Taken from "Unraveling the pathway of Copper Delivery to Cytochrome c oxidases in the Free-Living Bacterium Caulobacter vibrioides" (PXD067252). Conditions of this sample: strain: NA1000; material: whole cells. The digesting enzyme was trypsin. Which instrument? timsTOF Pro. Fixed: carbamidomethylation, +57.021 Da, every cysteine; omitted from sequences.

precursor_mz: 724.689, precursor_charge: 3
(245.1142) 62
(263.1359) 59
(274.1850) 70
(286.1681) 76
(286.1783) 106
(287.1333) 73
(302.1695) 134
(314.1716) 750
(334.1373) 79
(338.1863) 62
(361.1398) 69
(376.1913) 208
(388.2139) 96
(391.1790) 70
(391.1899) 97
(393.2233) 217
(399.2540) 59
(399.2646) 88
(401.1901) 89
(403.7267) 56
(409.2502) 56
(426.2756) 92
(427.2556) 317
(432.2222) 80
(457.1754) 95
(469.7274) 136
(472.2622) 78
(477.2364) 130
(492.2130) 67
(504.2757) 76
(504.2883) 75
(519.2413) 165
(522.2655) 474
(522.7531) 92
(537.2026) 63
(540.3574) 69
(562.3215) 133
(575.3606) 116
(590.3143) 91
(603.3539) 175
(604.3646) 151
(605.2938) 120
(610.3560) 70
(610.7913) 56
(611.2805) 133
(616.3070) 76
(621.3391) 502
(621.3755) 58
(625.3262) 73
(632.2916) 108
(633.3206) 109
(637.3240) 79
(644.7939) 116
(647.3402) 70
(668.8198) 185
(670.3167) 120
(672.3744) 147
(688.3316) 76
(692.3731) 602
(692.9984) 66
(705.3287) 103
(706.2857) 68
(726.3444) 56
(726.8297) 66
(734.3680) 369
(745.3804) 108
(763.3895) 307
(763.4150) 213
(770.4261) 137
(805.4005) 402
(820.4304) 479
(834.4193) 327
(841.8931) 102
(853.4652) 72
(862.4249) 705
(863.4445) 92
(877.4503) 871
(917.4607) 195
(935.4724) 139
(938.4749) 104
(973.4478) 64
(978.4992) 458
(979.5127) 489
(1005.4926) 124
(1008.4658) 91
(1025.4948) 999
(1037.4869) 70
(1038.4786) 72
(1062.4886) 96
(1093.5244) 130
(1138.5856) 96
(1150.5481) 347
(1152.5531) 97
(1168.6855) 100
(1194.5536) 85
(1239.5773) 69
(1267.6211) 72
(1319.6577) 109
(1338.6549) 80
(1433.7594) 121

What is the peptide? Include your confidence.
#1 KM(ox)TIICATSGDTGGAAVEAFR (0.99)

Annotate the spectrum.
{"287.13": "int(TGGA)", "302.17": "y5-H2O(2+)", "376.19": "y3-NH3", "393.22": "y3", "472.26": "b4-H2O", "522.27": "y4", "575.36": "a5", "603.35": "b5", "610.79": "y13-NH3(2+)", "621.34": "y5", "692.37": "y6", "705.33": "b14(2+)", "745.38": "b6-H2O", "763.39": "b6", "763.42": "y7", "770.43": "b7-CH4SO", "820.43": "y8", "834.42": "b7", "841.89": "y17(2+)", "877.45": "y9", "917.46": "b8-H2O", "935.47": "b8", "978.50": "y10", "1005.49": "b9-NH3", "1062.49": "b10-NH3", "1093.52": "y11", "1150.55": "y12", "1194.55": "b11"}

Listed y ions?
y3, y4, y5, y6, y7, y8, y9, y10, y11, y12 and y17.

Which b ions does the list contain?
b5, b6, b7, b8, b11 and b14.

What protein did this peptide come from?
Threonine synthase (CCNA_03510, A0A0H3CCG0), residues 133 to 153.